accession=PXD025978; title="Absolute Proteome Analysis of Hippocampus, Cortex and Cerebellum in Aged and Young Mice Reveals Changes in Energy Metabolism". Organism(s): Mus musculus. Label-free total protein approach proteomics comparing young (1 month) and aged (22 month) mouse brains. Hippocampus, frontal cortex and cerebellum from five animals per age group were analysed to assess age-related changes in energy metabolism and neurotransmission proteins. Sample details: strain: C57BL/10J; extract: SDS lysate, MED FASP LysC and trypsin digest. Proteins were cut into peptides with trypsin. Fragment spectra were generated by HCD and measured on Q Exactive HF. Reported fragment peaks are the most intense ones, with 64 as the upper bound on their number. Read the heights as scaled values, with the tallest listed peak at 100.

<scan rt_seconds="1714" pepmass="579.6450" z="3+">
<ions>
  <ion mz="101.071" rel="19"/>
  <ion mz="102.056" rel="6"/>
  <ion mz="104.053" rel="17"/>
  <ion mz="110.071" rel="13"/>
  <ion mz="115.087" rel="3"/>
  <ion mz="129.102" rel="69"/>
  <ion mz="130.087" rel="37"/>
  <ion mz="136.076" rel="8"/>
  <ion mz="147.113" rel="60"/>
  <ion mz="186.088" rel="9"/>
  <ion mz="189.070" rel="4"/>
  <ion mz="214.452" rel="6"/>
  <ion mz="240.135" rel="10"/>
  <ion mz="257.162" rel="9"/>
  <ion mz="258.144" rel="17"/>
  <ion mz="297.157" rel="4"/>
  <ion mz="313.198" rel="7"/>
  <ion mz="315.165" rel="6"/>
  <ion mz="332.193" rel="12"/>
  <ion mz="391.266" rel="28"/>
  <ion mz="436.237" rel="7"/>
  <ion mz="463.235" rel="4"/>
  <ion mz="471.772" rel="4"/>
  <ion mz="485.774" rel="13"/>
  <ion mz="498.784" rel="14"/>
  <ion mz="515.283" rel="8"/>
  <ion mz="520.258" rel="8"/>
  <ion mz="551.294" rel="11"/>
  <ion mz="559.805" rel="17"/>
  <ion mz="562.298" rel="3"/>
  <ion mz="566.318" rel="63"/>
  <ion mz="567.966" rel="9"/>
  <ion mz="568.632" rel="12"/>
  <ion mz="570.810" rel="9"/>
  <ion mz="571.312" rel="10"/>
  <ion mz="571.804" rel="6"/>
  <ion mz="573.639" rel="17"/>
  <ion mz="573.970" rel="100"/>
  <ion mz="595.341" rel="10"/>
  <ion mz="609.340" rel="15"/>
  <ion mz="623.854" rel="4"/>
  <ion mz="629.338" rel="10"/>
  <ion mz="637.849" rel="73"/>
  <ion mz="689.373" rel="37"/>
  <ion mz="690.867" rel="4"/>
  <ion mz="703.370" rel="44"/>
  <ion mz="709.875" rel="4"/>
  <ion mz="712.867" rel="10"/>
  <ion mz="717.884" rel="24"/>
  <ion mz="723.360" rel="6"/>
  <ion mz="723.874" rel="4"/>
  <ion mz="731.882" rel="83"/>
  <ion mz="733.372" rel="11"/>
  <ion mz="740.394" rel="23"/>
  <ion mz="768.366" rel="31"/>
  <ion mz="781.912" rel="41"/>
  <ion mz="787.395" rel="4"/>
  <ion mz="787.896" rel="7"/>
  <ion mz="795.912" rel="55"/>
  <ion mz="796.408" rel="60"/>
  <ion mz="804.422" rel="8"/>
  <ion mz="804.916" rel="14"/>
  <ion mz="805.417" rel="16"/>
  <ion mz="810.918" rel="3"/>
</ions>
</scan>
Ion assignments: 573.970 = precursor-17^3+, 731.882 = b14^2+, 637.849 = b12^2+, 129.102 = a2, 796.408 = b15^2+ 13C, 147.113 = y1, 795.912 = b15^2+, 703.370 = b13^2+, 130.087 = y1-17, 101.071 = imm Q, 258.144 = y2-17, 573.639 = precursor-18^3+, 104.053 = imm M, 559.805 = b10^2+, 609.340 = b11^2+, 485.774 = b9-17^2+, 110.071 = imm H, 332.193 = y3, 551.294 = b10-17^2+, 712.867 = y13^2+, 629.338 = b12-17^2+, 257.162 = y2-18, 186.088 = int QG, 520.258 = y5, 313.198 = b3, 787.896 = b15-17^2+ 13C, 436.237 = b8-17^2+, 315.165 = y3-17, 723.360 = b14-17^2+, 787.395 = b15-17^2+, 463.235 = y4, 189.070 = int GM, 810.918 = y15-17^2+
Call: VGRPRHQGVMVGMGQK
How sure: probable, 90%
Mods: none
Formula: C72H125N27O19S2
Cleavage: one end was not made by the enzyme
Order not fixed by the main ion series: V1-R3, P4-M10